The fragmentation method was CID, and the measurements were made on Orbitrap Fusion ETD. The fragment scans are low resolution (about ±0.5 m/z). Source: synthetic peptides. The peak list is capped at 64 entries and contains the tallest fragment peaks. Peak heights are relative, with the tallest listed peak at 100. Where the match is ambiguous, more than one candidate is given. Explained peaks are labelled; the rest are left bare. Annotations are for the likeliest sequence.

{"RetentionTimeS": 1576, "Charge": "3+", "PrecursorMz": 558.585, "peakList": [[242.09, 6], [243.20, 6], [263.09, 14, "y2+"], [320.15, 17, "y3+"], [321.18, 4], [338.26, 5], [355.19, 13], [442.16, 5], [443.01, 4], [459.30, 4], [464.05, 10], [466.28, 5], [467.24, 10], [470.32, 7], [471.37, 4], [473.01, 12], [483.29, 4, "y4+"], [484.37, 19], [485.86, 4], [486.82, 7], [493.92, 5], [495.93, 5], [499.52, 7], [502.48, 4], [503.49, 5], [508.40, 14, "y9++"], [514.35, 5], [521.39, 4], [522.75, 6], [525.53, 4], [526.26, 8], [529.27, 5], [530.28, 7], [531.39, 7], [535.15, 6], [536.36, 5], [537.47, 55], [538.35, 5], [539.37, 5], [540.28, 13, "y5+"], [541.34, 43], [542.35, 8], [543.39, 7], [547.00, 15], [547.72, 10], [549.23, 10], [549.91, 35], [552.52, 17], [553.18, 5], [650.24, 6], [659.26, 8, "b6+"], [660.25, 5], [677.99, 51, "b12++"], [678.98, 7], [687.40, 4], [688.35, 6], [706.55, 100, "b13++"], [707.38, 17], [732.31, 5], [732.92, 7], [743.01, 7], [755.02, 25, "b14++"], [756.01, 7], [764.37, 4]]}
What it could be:
1. SEHYAAPQLHGYGPM(+15.99) | very high
Explained intensity: 33%; Cleavage: one end was not made by the enzyme; Residues whose order the peaks leave open: S1-A6, P7-H10